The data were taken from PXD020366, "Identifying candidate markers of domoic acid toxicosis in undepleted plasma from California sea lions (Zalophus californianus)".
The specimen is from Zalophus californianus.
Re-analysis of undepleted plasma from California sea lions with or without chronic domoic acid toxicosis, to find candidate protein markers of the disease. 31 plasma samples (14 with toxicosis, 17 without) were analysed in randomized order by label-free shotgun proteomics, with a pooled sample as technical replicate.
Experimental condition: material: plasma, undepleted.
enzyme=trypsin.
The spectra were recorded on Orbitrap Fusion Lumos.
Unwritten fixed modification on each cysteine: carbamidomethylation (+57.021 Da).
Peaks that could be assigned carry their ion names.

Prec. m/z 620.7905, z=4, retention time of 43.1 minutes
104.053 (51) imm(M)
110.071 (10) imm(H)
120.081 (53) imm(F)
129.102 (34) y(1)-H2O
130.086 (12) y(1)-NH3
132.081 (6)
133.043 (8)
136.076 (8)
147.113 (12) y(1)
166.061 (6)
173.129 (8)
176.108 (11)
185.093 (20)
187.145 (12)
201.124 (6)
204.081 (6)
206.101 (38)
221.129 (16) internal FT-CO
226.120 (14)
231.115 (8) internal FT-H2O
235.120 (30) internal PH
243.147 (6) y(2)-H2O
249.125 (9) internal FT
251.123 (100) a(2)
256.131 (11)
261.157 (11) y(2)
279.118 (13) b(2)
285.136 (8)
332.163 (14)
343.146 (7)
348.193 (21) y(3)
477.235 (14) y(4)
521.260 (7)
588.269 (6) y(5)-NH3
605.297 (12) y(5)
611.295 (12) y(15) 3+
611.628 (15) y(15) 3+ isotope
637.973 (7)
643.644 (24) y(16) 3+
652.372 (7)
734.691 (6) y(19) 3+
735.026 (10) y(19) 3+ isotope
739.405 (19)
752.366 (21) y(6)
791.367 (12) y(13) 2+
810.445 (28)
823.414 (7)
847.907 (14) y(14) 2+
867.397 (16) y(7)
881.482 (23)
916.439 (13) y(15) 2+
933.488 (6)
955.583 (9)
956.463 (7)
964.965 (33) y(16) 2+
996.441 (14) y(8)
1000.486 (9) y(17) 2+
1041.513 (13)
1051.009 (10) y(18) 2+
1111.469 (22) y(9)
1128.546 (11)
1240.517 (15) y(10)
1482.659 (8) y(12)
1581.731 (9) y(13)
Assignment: MFTTAPHLVNKEDEDFQESNK
Assignment confidence: very high
Modifications: none
Chemical formula: C107H162N28O38S
Theoretical neutral mass: 2479.1326 Da
Matched intensity: 68%
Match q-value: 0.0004
Stretches of unproven order: M1-F2, N10-K11